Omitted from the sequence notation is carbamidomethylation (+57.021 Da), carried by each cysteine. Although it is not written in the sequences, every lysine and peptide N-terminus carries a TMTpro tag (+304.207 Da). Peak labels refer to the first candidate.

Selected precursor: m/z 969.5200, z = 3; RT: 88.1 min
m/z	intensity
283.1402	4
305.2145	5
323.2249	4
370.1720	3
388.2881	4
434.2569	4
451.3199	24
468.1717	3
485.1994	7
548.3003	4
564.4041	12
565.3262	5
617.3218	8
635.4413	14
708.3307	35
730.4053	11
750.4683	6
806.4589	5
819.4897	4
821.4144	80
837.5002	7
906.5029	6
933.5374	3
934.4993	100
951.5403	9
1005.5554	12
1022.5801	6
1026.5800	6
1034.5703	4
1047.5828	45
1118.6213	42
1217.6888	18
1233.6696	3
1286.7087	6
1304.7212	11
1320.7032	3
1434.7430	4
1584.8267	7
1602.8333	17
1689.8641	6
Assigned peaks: no assignments
What it could be: no confident match

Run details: Sampled organism(s): Rattus norvegicus. Sample details: material: hippocampus; time: aged (70 weeks old at start); tmt mix: ethanol gavage and water gavage rats; fraction: 1. Protein cleavage by trypsin. Mass spectrometer used: Q Exactive HF.